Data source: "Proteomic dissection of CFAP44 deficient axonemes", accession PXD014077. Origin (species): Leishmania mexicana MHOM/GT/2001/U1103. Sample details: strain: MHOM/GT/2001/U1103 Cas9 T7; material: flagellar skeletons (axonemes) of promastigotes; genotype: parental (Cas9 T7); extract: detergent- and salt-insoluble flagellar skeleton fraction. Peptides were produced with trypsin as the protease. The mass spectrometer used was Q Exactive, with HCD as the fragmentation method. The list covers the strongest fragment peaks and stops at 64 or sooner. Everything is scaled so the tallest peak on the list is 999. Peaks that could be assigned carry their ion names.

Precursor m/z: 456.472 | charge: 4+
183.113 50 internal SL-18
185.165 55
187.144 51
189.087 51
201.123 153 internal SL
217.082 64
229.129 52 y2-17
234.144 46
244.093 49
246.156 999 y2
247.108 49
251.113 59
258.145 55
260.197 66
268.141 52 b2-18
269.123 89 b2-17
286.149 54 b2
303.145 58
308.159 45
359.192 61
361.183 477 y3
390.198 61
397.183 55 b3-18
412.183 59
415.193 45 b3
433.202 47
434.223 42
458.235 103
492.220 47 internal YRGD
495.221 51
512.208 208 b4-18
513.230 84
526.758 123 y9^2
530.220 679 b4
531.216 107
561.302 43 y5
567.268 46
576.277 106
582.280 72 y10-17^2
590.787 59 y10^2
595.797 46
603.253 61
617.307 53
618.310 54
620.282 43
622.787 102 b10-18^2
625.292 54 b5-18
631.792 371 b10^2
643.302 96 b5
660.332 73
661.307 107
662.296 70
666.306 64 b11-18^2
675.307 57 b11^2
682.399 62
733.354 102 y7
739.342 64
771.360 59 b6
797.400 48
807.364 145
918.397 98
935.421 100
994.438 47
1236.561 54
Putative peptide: EREDLQYRGDSLDAR (99%)
Cleavages seen: 10 of 14 | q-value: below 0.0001 | Protein match: Coiled-coil domain-containing protein 39 (LMXM_30_0230, E9B1H3) | Protein's organism: Leishmania mexicana